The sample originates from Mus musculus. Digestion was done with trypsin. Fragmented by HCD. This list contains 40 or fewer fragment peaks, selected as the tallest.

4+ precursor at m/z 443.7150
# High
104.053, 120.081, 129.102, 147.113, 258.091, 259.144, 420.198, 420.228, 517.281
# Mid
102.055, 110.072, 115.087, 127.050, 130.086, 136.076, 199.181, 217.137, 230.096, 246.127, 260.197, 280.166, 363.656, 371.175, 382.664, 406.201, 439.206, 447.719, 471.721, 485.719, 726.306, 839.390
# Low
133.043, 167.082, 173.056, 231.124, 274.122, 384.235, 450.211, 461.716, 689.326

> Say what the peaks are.
517.281 y4, 258.091 int. PC(+57.02), 129.102 y1-H2O, 259.144 y4^2+, 104.053 imm. M, 420.228 y3, 147.113 y1, 420.198 b7^2+, 110.072 imm. H, 130.086 y1-NH3, 230.096 int. PC(+57.02)-CO, 246.127 int. C(+57.02)L-CO, 260.197 y2, 839.390 b7, 371.175 int. PC(+57.02)L, 363.656 b6^2+, 726.306 b6, 485.719 b8^2+, 102.055 imm. E, 450.211 b4-H2O, 173.056 int. GD, 689.326 y6, 133.043 imm. C(cam), 274.122 int. C(+57.02)L

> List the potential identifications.
DSKHEELMLGDPC(+57.02)LK (confidence 99%)

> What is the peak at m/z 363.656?
Ion: b6^2+. m/z: 363.656. Corresponds to the first 6 residues (DSKHEE), charge 2+.

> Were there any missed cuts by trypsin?
1, namely after K3.

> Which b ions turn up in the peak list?
b6, b7 and b8.

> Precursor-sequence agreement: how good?
We calculate m/z 443.7143, so the error is +1.6 ppm.